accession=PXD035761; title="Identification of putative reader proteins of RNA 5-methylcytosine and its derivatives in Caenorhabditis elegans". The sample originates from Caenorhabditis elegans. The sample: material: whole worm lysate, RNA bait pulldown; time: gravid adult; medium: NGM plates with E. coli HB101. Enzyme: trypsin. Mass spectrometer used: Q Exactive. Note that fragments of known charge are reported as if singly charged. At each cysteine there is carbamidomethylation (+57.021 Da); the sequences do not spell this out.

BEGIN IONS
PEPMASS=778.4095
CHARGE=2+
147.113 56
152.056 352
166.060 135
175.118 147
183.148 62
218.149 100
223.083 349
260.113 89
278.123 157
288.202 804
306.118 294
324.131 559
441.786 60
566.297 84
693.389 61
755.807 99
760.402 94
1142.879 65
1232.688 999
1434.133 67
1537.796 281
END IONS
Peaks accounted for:
* 147.113 = y1 +K
* 218.149 = y2 +A
* 693.389 = y6
* 1232.688 = y11
* 166.060 = b1 +[Formyl]-H
* 223.083 = b2 +G
* 324.131 = b3 +T
* 306.118 = b3-H2O
Hits:
* [Formyl]-HGTPIDTLAQYLAK	0.40
Measured neutral mass: 1554.804 Da